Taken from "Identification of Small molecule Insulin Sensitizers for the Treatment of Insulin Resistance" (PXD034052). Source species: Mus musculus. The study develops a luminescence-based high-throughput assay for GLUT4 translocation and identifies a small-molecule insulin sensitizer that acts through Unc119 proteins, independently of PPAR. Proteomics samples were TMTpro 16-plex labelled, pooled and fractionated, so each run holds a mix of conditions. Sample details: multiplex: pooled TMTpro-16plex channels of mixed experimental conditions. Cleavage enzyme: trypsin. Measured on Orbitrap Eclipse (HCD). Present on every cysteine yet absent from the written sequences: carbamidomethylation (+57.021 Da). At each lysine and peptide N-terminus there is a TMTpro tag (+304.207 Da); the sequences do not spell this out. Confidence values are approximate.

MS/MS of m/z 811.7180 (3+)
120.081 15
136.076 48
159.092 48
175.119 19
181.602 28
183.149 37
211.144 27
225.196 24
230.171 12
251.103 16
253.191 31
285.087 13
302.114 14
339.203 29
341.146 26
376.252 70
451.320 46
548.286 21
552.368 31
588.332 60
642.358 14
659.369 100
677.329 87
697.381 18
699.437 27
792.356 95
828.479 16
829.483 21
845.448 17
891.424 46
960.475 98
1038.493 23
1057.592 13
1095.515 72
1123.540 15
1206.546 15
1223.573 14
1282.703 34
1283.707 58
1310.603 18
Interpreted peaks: 175.119 y1 +R | 548.286 y4 +EMI | 677.329 y5 +E | 792.356 y6 +N[Deamidated] | 891.424 y7 +V | 1038.493 y8 +F | 1095.515 y9 +G | 1223.573 y10 +Q | 1310.603 y11 +S | 376.252 b1 +A | 588.332 b3 +PD | 659.369 b4 +A | 845.448 b5 +W | 960.475 b6 +D | 1123.540 b7 +Y | 1206.546 y10-NH3 | 251.103 YS internal | 302.114 WD internal | 120.081 immonium F | 136.076 immonium Y | 159.092 immonium W
Best match: APDAWDYSQGFVN[Deamidated]EEMIR
Certainty: 99%
PTMs: deamidation on N13
Calculated mass: 2432.1279 Da
Precursor error: +1.7 ppm
Explained intensity: 64%
Backbone bonds with an ion: 14 of 17
Protein match: NADH-cytochrome b5 reductase 3 (Cyb5r3, Q9DCN2)
Protein positions: 242-259
Protein's organism: Mus musculus
Precursor neutral mass: 2432.132 Da